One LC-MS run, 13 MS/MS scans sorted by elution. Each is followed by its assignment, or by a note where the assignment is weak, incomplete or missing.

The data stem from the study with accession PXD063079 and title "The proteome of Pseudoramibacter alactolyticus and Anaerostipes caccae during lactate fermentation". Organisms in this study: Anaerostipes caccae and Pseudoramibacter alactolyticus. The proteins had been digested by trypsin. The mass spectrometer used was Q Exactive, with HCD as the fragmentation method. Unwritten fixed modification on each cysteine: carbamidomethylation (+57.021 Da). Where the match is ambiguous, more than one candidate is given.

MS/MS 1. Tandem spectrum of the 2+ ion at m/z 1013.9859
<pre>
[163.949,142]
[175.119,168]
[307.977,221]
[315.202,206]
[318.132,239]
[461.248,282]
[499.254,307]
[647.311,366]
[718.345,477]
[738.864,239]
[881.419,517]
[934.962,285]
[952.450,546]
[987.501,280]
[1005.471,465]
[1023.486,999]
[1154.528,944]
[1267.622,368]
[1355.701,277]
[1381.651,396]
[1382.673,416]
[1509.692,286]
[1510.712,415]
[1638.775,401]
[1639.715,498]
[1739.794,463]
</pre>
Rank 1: GTKTEQNLMAAYAGESQAR isolated at M+1
Reliability: almost certain, 99%
Modifications: none | Theoretical neutral mass: 2024.9586 Da | Matched intensity: 68% | Bonds covered: 13 of 18 | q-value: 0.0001 | Organism: Anaerostipes caccae
Annotation:
m/z 1023.486: y10
m/z 1154.528: y11
m/z 952.450: y9
m/z 881.419: y8
m/z 718.345: y7
m/z 1005.471: y10-H2O
m/z 1739.794: y16
m/z 1638.775: y15
m/z 1381.651: y13
m/z 1267.622: y12
m/z 647.311: y6
m/z 499.254: b5-H2O
m/z 1509.692: y14
m/z 461.248: y4
m/z 175.119: y1

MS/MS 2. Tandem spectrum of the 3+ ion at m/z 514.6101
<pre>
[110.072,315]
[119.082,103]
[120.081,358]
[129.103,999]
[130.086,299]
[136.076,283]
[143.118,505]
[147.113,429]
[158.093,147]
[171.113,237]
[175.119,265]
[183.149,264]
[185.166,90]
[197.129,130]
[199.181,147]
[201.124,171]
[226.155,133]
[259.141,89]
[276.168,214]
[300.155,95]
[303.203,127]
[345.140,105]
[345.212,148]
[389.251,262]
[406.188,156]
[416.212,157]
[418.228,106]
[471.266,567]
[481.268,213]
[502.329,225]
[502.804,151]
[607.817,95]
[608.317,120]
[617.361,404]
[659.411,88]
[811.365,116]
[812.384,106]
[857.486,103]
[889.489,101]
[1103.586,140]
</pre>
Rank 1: KPHFGEDLDLITR isolated at M+1
Reliability: almost certain, 99%
Modifications: none | Theoretical neutral mass: 1539.8045 Da | Matched intensity: 31% | Bonds covered: 7 of 12 | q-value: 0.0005 | Organism: Anaerostipes caccae
Annotation:
m/z 617.361: y5
m/z 120.081: F immonium
m/z 110.072: H immonium
m/z 175.119: y1
m/z 389.251: y3
m/z 502.329: y4
m/z 276.168: y2
m/z 406.188: b7^2
m/z 158.093: y1-NH3
m/z 226.155: b2
m/z 811.365: b7
m/z 259.141: y2-NH3

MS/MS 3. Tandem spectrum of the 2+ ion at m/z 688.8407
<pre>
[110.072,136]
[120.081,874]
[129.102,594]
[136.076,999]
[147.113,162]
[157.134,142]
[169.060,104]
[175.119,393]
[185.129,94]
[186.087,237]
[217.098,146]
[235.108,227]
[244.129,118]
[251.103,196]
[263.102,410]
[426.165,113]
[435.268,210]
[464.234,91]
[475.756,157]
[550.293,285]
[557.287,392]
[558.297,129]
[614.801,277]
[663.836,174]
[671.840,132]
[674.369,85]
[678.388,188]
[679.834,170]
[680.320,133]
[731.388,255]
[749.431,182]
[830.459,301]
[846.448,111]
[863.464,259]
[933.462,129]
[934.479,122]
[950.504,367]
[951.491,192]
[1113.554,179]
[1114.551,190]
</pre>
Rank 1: FDYSNAKDFIR isolated at M+1
Reliability: almost certain, 99%
Modifications: none | Theoretical neutral mass: 1374.6568 Da | Matched intensity: 67% | Bonds covered: 9 of 10 | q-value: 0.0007 | Organism: Anaerostipes caccae
Annotation:
m/z 136.076: Y immonium
m/z 120.081: F immonium
m/z 263.102: b2
m/z 175.119: y1
m/z 557.287: y9^2
m/z 950.504: y8
m/z 550.293: y4
m/z 614.801: y10^2
m/z 863.464: y7
m/z 186.087: internal-NA
m/z 235.108: a2
m/z 435.268: y3
m/z 251.103: internal-YS
m/z 1114.551: y9+i
m/z 678.388: y5
m/z 749.431: y6
m/z 1113.554: y9
m/z 475.756: y8^2
m/z 933.462: y8-NH3
m/z 244.129: internal-KD
m/z 426.165: b3
m/z 846.448: y7-NH3

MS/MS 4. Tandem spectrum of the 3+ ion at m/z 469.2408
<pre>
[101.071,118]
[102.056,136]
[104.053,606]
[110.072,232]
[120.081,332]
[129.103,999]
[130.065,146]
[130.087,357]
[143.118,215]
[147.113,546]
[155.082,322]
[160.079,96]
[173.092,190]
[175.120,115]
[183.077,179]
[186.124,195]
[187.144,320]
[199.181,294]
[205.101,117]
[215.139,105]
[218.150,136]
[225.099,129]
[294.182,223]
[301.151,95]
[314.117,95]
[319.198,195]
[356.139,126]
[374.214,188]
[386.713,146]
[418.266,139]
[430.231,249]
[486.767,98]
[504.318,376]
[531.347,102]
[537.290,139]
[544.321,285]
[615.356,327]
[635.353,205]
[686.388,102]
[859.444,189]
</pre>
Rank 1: EAMTISHMPLFK isolated at M+1
Reliability: almost certain, 99%
Modifications: none | Theoretical neutral mass: 1403.6941 Da | Matched intensity: 65% | Bonds covered: 8 of 11 | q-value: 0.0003 | Organism: Anaerostipes caccae
Annotation:
m/z 129.103: y1-H2O
m/z 104.053: M immonium
m/z 147.113: y1
m/z 504.318: y4
m/z 130.087: y1-NH3
m/z 120.081: F immonium
m/z 187.144: internal-TI-CO
m/z 430.231: y7^2
m/z 110.072: H immonium
m/z 294.182: y2
m/z 635.353: y5
m/z 173.092: a2
m/z 859.444: y7
m/z 183.077: b2-H2O
m/z 386.713: y6^2
m/z 537.290: y9^2
m/z 102.056: a1
m/z 225.099: internal-SH
m/z 356.139: internal-SHM
m/z 215.139: internal-TI
m/z 486.767: y8^2
m/z 314.117: b3-H2O

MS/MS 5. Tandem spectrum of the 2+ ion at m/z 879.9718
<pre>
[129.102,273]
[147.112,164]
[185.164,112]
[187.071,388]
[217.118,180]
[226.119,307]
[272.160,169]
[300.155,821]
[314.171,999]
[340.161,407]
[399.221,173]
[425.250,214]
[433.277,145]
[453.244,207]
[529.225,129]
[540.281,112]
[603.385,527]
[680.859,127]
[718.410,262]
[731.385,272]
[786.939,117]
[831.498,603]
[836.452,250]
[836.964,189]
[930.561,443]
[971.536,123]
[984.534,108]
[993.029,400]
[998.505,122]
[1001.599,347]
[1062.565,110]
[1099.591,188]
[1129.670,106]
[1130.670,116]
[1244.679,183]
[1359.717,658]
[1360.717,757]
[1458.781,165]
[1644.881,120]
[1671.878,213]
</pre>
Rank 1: GELVDDQAVLDGLASKK isolated at M+1
Reliability: almost certain, 99%
Modifications: none | Theoretical neutral mass: 1756.9207 Da | Matched intensity: 56% | Bonds covered: 12 of 16 | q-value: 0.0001 | Organism: Anaerostipes caccae
Annotation:
m/z 300.155: b3
m/z 1360.717: y13+i
m/z 1359.717: y13
m/z 831.498: y8
m/z 603.385: y6
m/z 930.561: y9
m/z 187.071: b2
m/z 1001.599: y10
m/z 129.102: y1-H2O
m/z 718.410: y7
m/z 1244.679: y12
m/z 399.221: b4
m/z 272.160: a3
m/z 1458.781: y14
m/z 147.112: y1
m/z 433.277: y4
m/z 1130.670: y11+i
m/z 1129.670: y11

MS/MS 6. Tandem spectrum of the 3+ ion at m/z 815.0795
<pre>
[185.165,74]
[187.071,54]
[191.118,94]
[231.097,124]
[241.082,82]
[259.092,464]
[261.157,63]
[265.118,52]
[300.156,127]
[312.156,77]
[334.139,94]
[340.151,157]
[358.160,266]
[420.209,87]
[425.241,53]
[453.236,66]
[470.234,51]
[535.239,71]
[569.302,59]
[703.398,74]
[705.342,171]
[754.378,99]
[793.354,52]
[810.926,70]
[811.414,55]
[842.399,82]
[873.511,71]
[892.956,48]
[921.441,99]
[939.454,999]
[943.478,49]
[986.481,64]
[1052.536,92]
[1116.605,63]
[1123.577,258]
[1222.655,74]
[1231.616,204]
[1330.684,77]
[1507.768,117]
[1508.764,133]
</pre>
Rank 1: EEVISTYIGNNVAIPHGIDGSEK isolated at M+1
Reliability: almost certain, 99%
Modifications: none | Theoretical neutral mass: 2441.2074 Da | Matched intensity: 73% | Bonds covered: 13 of 22 | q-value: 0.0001 | Organism: Anaerostipes caccae
Annotation:
m/z 939.454: y9
m/z 259.092: b2
m/z 358.160: b3
m/z 1123.577: y11
m/z 705.342: y7
m/z 340.151: b3-H2O
m/z 1508.764: y15+i
m/z 231.097: a2
m/z 1507.768: y15
m/z 754.378: y15^2
m/z 921.441: y9-H2O
m/z 1052.536: y10
m/z 420.209: y4
m/z 842.399: y8
m/z 241.082: b2-H2O
m/z 1222.655: y12
m/z 535.239: y5
m/z 810.926: y16^2
m/z 453.236: b4-H2O
m/z 986.481: y19^2
m/z 265.118: internal-TY
m/z 470.234: y9^2

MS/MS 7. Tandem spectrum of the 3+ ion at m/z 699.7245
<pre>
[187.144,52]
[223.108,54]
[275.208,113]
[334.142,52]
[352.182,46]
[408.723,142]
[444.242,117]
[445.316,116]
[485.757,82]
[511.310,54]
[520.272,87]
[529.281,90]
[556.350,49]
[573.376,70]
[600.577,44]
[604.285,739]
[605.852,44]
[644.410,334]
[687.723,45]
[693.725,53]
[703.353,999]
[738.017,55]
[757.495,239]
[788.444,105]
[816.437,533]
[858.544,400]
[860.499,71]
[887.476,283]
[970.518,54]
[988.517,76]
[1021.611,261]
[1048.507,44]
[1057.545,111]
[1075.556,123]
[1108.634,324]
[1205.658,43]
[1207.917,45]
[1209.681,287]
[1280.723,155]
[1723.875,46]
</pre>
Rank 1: RFGGADVLATSYTLAQGIKK isolated at M+1
Reliability: almost certain, 99%
Modifications: none | Theoretical neutral mass: 2095.1426 Da | Matched intensity: 88% | Bonds covered: 12 of 19 | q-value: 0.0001 | Organism: Anaerostipes caccae
Annotation:
m/z 703.353: b7
m/z 604.285: b6
m/z 816.437: b8
m/z 858.544: y8
m/z 644.410: y6
m/z 1108.634: y10
m/z 1209.681: y11
m/z 887.476: b9
m/z 1021.611: y9
m/z 757.495: y7
m/z 1280.723: y12
m/z 408.723: b8^2
m/z 1075.556: b11
m/z 444.242: b9^2
m/z 445.316: y4
m/z 275.208: y2
m/z 1057.545: b11-H2O
m/z 788.444: a8
m/z 529.281: b11-H2O^2
m/z 485.757: b10-H2O^2
m/z 988.517: b10
m/z 573.376: y5
m/z 511.310: y9^2
m/z 556.350: y5-NH3
m/z 352.182: b7^2

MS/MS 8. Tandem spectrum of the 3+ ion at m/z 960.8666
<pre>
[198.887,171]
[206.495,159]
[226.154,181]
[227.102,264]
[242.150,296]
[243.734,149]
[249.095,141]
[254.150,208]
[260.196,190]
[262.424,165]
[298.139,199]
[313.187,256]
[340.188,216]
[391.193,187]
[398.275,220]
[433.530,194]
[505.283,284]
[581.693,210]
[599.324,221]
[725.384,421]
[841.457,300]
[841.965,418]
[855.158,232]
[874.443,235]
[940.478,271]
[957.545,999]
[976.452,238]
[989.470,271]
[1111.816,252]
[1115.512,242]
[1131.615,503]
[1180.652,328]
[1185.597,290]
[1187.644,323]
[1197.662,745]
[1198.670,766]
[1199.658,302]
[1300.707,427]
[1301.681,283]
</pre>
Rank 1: IKGVLHEFSSVPGVKEDVPEIIMNIK isolated at M+2
Reliability: about even, 60%
Other possibilities: something unlisted (about even, 40%)
Annotation:
m/z 957.545: y8
m/z 1198.670: b11+i
m/z 1197.662: b11
m/z 1300.707: y11
m/z 841.965: y15^2+i
m/z 1180.652: b11-NH3
m/z 1187.644: b22^2
m/z 841.457: y15^2
m/z 505.283: y4
m/z 1301.681: b24-NH3^2
m/z 599.324: b11^2
m/z 398.275: b4
m/z 340.188: internal-PEI
m/z 254.150: internal-VPG
m/z 260.196: y2

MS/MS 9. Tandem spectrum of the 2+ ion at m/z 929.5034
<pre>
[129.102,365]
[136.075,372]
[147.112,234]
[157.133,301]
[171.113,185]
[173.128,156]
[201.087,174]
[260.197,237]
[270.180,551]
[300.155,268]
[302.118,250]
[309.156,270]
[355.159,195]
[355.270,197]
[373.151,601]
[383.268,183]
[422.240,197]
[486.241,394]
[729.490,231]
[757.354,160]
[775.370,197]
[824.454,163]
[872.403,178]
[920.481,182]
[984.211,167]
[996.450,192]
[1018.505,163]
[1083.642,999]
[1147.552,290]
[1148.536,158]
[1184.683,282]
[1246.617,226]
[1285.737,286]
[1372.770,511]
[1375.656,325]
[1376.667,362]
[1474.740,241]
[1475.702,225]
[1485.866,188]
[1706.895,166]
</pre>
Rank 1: IGVLVEVETDVVNDDIK isolated at M+1
Reliability: almost certain, 99%
Modifications: none | Theoretical neutral mass: 1855.9779 Da | Matched intensity: 34% | Bonds covered: 9 of 16 | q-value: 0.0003 | Organism: Anaerostipes caccae
Annotation:
m/z 270.180: b3
m/z 129.102: y1-H2O
m/z 1376.667: y12+i
m/z 1375.656: y12
m/z 1147.552: y10
m/z 1474.740: y13
m/z 260.197: y2
m/z 147.112: y1
m/z 1246.617: y11
m/z 355.270: a4
m/z 171.113: b2
m/z 383.268: b4
m/z 920.481: parent-NH3^2
m/z 1018.505: y9

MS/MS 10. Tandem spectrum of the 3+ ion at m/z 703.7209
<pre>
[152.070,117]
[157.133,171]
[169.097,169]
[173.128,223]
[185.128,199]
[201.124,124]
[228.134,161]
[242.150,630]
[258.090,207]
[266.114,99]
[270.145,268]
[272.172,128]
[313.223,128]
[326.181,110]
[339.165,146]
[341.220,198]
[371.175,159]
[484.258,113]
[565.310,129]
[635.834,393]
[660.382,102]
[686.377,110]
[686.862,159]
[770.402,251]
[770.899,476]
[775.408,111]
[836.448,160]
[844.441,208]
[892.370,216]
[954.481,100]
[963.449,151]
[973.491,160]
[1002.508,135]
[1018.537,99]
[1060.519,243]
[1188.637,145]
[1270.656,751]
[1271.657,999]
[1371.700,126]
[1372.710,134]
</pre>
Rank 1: AGLVLNPATPLSEAAHYLNR isolated at M+2
Reliability: almost certain, 98%
Modifications: none | Theoretical neutral mass: 2106.1222 Da | Matched intensity: 59% | Bonds covered: 9 of 19 | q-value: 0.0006 | Organism: Anaerostipes caccae
Annotation:
m/z 1271.657: y11+i
m/z 1270.656: y11
m/z 242.150: b3
m/z 770.899: y14^2+i
m/z 635.834: y11^2
m/z 270.145: internal-PAT
m/z 770.402: y14^2
m/z 1060.519: y9
m/z 844.441: y7
m/z 341.220: b4
m/z 973.491: y8
m/z 1372.710: y12+i
m/z 565.310: y4
m/z 313.223: a4
m/z 1371.700: y12

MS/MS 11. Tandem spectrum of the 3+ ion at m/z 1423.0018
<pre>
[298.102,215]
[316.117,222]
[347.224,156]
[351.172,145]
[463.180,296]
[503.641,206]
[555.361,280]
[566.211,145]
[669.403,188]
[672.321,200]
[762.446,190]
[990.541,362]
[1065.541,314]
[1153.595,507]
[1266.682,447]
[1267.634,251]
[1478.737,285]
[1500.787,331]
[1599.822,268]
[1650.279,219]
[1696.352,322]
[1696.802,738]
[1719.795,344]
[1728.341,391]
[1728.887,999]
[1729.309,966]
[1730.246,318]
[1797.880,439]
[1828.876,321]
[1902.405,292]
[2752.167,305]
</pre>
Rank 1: EADFFSIGTNDLTGYTM(ox)AADRGN(deam)SDVAYLYSAYNPAVLR isolated at M+1
Reliability: more likely than not, 75%
Other possibilities: EADFFSIGTN(deam)DLTGYTM(ox)AADRGNSDVAYLYSAYNPAVLR isolated at M+1 (less likely, 10%)
Organism: Anaerostipes caccae
Annotation, assuming the first:
m/z 1153.595: y10
m/z 1266.682: y11
m/z 990.541: y9
m/z 1719.795: y32-H2O^2
m/z 1500.787: y13
m/z 1828.876: y34^2
m/z 1065.541: y19^2
m/z 463.180: b4
m/z 1902.405: y35^2
m/z 555.361: y5
m/z 1599.822: y14
m/z 316.117: b3
m/z 298.102: b3-H2O
m/z 669.403: y6

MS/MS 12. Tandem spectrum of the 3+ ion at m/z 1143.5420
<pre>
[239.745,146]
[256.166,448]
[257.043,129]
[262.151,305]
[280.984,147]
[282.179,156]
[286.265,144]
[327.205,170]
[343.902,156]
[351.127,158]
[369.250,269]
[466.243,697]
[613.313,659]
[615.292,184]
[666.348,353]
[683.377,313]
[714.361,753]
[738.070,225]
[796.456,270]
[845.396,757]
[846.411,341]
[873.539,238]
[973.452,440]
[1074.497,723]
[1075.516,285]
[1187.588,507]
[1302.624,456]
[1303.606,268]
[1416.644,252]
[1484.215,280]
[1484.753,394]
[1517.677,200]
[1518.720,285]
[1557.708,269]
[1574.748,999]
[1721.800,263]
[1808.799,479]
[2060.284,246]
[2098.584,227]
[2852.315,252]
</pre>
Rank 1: AALLANEIAEEAEFFSFGTNDLTQMTFGFSR isolated at M+1
Reliability: almost certain, 98%
Modifications: none | Theoretical neutral mass: 3426.6078 Da | Matched intensity: 68% | Bonds covered: 18 of 30 | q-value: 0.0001 | Organism: Anaerostipes caccae
Annotation:
m/z 1574.748: y14
m/z 845.396: y7
m/z 714.361: y6
m/z 1074.497: y9
m/z 466.243: y4
m/z 613.313: y5
m/z 1187.588: y10
m/z 1808.799: y16
m/z 1302.624: y11
m/z 256.166: b3
m/z 973.452: y8
m/z 666.348: b7-NH3
m/z 683.377: b7
m/z 262.151: y2
m/z 796.456: b8
m/z 369.250: b4
m/z 1557.708: y14-NH3
m/z 1721.800: y15
m/z 1416.644: y12
m/z 1517.677: y13

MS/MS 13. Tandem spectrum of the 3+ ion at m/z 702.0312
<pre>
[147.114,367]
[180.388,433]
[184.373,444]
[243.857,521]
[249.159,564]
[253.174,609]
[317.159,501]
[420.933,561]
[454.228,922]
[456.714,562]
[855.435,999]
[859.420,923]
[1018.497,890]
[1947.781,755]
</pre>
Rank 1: YELPLNEIIYDFFDALK isolated at M+1
Reliability: highly likely, 90%
Modifications: none | Theoretical neutral mass: 2102.0612 Da | Matched intensity: 45% | Bonds covered: 4 of 16 | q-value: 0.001 | Organism: Anaerostipes caccae
Annotation:
m/z 855.435: y7
m/z 859.420: b7
m/z 454.228: internal-PLNE
m/z 1018.497: y8
m/z 147.114: y1